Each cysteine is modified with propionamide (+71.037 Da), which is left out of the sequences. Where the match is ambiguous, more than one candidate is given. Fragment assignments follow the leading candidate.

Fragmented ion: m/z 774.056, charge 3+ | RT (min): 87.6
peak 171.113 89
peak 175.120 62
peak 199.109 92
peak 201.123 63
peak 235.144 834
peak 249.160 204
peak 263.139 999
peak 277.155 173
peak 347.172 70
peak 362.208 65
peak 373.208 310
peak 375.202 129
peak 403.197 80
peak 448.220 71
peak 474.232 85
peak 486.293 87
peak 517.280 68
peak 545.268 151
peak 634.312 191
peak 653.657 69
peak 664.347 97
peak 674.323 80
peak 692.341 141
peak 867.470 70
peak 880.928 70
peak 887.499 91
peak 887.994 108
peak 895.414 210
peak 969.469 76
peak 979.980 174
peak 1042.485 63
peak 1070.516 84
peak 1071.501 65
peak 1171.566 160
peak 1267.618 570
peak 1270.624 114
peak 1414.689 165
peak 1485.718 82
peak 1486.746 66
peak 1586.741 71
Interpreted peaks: 373.208 y3+ | 486.293 y4+ | 867.470 y7+ | 1267.618 y10+ | 634.312 y10++ | 1414.689 y11+ | 1485.718 y12+ | 880.928 y15++ | 979.980 y17++ | 653.657 y17+++ | 263.139 b2+ | 362.208 b3+ | 235.144 a2+ | 171.113 int(PT-CO) | 199.109 int(PT) | 347.172 int(GFAA) | 403.197 int(PTGF) | 474.232 int(PTGFA) | 545.268 int(PTGFAA)
Rank 1: VYVPTGFAAFPCELMHLPEK 0.90
Monoisotopic mass: 2319.1432 Da
Share of listed intensity explained: 66%
Bonds covered: 9 of 19
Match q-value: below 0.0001
Protein's organism: Bos taurus
Order not shown by the fragments: V1-Y2, P4-T5, G6-A8, P11-E13, L14-H16, P18-K20

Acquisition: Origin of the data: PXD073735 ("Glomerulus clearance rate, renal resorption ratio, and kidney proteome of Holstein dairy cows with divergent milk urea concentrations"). The origin of the sample is Bos taurus. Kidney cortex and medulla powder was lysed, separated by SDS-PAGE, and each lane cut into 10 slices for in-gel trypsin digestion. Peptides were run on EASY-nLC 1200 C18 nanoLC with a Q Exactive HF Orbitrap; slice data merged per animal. Sample details: strain: German Holstein; material: kidney cortex and medulla; medium: total mixed ration, 15% crude protein. Peptides were produced with trypsin as the protease. What were the spectra measured on? Q Exactive HF.